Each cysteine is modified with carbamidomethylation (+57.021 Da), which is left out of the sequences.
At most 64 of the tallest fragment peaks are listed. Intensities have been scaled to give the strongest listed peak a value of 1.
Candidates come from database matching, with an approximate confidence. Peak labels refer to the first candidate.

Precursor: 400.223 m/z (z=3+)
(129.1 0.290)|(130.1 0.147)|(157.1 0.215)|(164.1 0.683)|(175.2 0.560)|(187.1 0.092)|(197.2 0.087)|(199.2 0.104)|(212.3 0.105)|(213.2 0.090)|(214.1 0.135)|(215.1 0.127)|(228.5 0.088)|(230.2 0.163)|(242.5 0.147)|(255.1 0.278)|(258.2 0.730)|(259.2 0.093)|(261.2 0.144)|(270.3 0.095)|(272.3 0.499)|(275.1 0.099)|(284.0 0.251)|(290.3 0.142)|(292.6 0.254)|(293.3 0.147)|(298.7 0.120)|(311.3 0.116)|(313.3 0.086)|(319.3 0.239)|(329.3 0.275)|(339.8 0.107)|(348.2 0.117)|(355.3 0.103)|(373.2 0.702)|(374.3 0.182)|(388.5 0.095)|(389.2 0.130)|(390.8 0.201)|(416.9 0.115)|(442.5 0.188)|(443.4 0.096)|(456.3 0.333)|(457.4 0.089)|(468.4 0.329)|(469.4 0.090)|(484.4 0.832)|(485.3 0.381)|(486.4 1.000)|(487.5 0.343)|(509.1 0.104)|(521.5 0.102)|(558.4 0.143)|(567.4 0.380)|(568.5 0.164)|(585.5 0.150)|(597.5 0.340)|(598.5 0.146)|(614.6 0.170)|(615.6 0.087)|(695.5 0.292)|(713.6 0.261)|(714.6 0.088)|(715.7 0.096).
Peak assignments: y1 = 175.2 | y2 = 272.3 | y3 = 373.2 | y4 = 486.4 | b2 = 258.2 | b3 = 355.3 | b4 = 484.4 | b5 2+ = 293.3 | y3 isotope = 374.3 | y4 isotope = 487.5
Possible sequences:
1. RTPETQLTPR (prob. 0.99)
PTMs: none | Explained intensity: 35% | Bonds covered: 8 of 9

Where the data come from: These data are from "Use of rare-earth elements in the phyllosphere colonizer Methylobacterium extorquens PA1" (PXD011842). The analysed material came from Methylorubrum extorquens PA1. The sample: strain: PA1; material: bacterial cells. Protease: trypsin. MS/MS on Orbitrap Fusion, fragmentation by HCD. Fragment tolerance: 0.5 m/z.